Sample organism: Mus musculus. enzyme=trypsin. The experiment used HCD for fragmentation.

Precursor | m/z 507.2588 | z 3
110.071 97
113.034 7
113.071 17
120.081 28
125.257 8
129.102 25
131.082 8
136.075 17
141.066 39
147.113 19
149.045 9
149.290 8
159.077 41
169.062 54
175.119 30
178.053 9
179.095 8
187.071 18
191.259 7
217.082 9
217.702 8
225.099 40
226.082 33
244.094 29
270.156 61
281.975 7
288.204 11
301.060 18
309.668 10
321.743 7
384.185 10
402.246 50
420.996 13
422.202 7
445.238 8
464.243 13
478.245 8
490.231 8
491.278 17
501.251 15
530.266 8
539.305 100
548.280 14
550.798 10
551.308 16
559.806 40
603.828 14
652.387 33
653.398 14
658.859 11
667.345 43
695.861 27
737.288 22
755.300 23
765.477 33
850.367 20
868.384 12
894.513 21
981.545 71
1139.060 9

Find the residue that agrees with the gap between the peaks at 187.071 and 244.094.
For a gap of 57.023, the match is glycine (G), with residue mass 57.021.

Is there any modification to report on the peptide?
Yes. Present: acetylation on the N-terminus.

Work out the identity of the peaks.
ion	m/z
H immonium	110.071
a2	159.077
b2-H2O	169.062
y1	175.119
b2	187.071
SE internal	217.082
SH internal	225.099
b3-H2O	226.082
b3	244.094
y4++	270.156
y2	288.204
y3	402.246
y12+++	445.238
y13+++	464.243
y8++	491.278
p-H2O+++	501.251
y4	539.305
y9-H2O++	550.798
y9++	559.806
y5	652.387
y12++	667.345
y13++	695.861
b8-H2O	737.288
b8	755.300
y6	765.477
b9-H2O	850.367
b9	868.384
y7	894.513
y8	981.545

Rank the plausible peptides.
[+42.0106]-SGGASHSELIHNLR (confidence 85%)